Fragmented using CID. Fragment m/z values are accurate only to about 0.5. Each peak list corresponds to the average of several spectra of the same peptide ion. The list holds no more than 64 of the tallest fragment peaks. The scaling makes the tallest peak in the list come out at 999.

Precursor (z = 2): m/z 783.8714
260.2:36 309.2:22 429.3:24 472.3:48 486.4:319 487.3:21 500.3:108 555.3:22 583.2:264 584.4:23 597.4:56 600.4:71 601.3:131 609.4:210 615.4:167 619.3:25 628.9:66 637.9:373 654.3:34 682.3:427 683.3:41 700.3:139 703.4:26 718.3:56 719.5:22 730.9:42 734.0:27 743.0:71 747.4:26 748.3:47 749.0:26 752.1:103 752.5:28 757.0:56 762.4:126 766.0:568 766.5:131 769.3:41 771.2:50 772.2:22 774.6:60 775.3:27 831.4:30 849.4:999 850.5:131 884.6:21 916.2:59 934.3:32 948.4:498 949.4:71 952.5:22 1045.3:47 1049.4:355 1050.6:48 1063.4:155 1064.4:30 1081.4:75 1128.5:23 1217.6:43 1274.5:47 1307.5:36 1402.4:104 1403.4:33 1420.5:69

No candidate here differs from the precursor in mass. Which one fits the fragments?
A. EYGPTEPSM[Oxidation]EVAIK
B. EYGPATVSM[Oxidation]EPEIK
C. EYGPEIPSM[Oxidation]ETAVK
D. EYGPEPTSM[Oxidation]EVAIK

B (EYGPATVSM[Oxidation]EPEIK). The matched b and y ions number 9 for A, 17 for B, 6 for C and 9 for D.

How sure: almost certain
Matched peaks: 260.2 is y2 | 486.4 is y4 | 615.4 is y5 | 762.4 is y6 | 849.4 is y7 | 948.4 is y8 | 1049.4 is y9 | 1217.6 is y11 | 609.4 is y11++ | 1274.5 is y12 | 637.9 is y12++ | 619.3 is b6 | 718.3 is b7 | 952.5 is b9 | 1081.4 is b10 | 1307.5 is b12 | 597.4 is y5-H2O | 831.4 is y7-H2O | 429.3 is b4-H2O | 500.3 is b5-H2O | 601.3 is b6-H2O | 700.3 is b7-H2O | 934.3 is b9-H2O | 1063.4 is b10-H2O | 1402.4 is b13-H2O | 487.3 is y4 M+1 | 850.5 is y7 M+1 | 949.4 is y8 M+1 | 1050.6 is y9 M+1 | 1064.4 is b10-H2O M+1 | 1403.4 is b13-H2O M+1